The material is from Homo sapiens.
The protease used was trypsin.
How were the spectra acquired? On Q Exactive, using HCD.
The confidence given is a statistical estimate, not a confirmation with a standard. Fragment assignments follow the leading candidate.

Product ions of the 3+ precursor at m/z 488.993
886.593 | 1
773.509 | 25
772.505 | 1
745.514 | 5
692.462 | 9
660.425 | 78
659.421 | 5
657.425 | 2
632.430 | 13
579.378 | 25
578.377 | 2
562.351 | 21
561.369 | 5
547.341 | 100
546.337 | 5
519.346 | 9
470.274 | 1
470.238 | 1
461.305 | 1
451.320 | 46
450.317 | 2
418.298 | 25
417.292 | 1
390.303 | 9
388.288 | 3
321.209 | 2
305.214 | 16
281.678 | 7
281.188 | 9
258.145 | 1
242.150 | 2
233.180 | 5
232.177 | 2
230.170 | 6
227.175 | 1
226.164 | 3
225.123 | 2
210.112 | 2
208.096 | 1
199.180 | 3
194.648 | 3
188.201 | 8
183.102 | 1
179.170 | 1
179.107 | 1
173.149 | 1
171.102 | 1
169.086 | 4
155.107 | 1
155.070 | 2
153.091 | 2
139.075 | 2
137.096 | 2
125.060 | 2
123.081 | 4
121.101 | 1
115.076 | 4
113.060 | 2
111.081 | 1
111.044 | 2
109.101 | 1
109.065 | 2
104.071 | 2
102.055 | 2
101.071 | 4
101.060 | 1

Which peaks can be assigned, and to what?
451.320 y1 +K(tmtpro) | 226.164 y1++ | 579.378 y2 +Q | 692.462 y3 +L | 418.298 b1 +(tmtpro)-L | 547.341 b2 +E | 660.425 b3 +L | 773.509 b4 +L | 886.593 b5 +L | 561.369 y2-H2O | 562.351 y2-NH3 | 281.678 y2-NH3++ | 390.303 a1 | 519.346 a2 | 632.430 a3 | 745.514 a4 | 199.180 LL-CO internal | 227.175 LL internal | 242.150 LQ internal | 101.071 imm. Q | 102.055 imm. E | 305.214 whole tag

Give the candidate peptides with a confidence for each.
(tmtpro)-LELLLQK(tmtpro) - probable, 85%; (tmtpro)-LELILQK(tmtpro) - outside chance, 5%; (tmtpro)-LEILLQK(tmtpro) - outside chance, 5%
Mass alone cannot separate the I and L versions.